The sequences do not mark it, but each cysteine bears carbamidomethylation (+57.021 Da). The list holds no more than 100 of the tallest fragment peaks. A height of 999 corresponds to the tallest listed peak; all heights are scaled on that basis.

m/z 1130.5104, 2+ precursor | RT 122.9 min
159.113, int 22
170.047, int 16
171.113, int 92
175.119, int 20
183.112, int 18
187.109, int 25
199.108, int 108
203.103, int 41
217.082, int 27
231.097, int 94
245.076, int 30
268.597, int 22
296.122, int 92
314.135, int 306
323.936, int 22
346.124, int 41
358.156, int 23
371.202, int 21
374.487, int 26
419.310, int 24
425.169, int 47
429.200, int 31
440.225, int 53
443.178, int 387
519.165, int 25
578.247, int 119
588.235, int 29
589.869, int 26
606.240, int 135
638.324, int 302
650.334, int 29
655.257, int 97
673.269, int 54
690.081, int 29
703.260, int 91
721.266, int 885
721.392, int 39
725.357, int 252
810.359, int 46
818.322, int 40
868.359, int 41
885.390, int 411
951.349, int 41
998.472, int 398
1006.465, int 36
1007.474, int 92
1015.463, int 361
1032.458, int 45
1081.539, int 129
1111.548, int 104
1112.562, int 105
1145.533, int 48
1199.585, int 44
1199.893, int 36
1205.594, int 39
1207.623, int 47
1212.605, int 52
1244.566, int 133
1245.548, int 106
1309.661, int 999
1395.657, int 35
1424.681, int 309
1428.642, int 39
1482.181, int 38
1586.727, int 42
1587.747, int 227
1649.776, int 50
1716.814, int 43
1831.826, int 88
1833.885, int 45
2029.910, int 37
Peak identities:
y(5)	440.225
y(7) +PT	638.324
y(8) +S	725.357
y(9) +C	885.390
y(10) +I	998.472
y(11) +L	1111.548
y(12) +T	1212.605
y(13) +P	1309.661
y(14) +D	1424.681
y(15) +Y	1587.747
y(16) +E	1716.814
y(17) +D	1831.826
y(19) +PT	2029.910
y(19)^2+	1015.463
b(2) +TE	231.097
b(4) +PT	429.200
b(6) +DE	673.269
b(8) +YD	951.349
y(2)-H2O	171.113
y(19)-H2O^2+	1006.465
b(6)-H2O	655.257
b(7)-H2O	818.322
a(2)	203.103
int PT	199.108
int TD	217.082
int DE	245.076
int PTD-H2O	296.122
int PTD	314.135
int TDE	346.124
int EPTD	443.178
int PTDEY	606.240
int PTDEYD	721.266
Possible sequences:
  TEPTDEYDPTLICSPTHGGLG	99%
Formula: C96H146N24O37S; Share of listed intensity explained: 77%; Source protein: Nuclear factor of activated T-cells, cytoplasmic 2 (NFATC2, Q13469); Protein's organism: Homo sapiens; Measured neutral mass: 2259.006 Da; Residues whose order the peaks leave open: T1-E2, P3-T4, P15-T16, H17-G21

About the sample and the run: Species sampled: Homo sapiens. Sample details: material: peripheral blood mononuclear cell nuclear extract; treatment: none (nuclear proteome); extract: nuclear extract, FASP digest; method: label-free, SAX fractionation; fraction: SAX pH 3. Precursor fragmentation: HCD.